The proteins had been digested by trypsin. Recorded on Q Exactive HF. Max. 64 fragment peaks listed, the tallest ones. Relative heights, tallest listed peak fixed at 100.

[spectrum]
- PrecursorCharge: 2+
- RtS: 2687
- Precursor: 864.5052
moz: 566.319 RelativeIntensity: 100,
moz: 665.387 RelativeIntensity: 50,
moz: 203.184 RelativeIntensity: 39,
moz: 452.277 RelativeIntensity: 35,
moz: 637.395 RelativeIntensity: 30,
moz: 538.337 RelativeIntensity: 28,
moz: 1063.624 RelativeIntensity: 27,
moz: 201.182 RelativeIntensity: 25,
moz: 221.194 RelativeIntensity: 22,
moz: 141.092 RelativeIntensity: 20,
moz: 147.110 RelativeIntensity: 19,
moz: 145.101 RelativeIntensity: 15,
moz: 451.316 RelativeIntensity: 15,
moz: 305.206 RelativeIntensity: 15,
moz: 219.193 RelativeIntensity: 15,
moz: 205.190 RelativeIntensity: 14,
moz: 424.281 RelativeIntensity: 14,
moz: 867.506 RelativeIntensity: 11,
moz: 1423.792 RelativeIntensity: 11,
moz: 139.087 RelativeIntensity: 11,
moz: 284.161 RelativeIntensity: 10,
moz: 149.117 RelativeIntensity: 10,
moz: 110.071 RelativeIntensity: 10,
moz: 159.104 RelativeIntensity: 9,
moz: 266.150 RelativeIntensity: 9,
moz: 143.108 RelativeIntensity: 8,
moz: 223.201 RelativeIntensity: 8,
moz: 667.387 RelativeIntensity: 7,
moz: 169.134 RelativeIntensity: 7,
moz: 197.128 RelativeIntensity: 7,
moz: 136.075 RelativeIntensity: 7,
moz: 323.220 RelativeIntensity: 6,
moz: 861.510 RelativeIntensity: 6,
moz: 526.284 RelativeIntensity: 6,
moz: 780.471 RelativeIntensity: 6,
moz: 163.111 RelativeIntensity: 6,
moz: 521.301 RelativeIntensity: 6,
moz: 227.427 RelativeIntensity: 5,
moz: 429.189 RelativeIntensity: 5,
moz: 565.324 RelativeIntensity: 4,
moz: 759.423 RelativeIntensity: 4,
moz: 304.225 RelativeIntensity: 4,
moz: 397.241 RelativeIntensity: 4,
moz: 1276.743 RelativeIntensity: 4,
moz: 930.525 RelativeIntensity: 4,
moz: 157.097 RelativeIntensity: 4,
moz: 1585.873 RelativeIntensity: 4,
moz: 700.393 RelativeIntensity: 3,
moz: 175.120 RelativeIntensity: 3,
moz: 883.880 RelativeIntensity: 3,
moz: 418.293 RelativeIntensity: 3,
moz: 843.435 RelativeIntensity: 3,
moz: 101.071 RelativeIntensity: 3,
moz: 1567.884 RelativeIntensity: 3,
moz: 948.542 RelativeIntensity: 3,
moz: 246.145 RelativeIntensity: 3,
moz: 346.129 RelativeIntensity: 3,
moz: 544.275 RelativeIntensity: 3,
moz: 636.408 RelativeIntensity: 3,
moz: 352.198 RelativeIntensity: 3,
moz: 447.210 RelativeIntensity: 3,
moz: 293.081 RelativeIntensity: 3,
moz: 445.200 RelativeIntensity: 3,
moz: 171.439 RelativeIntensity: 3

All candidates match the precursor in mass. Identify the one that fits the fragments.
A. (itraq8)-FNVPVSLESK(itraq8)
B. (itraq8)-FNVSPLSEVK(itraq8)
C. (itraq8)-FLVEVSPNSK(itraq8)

Chosen: A ((itraq8)-FNVPVSLESK(itraq8)). A count of matched b and y ions gives 11 for A, 6 for B and 3 for C.

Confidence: high, 99%
Matched peaks: y_1 at 451.32; y_3 at 667.39; y_4 at 780.47; y_5 at 867.51; y_7 at 1063.62; y_9 at 1276.74; b_1 at 452.28; b_2 at 566.32; b_3 at 665.39; b_5 at 861.51; b_6 at 948.54; b_6-18 at 930.53; a_1 at 424.28; a_3 at 637.40; VP-28 internal at 169.13; VP internal at 197.13; PVS-18 internal at 266.15; PVS internal at 284.16; PVSL internal at 397.24; PVSLE internal at 526.28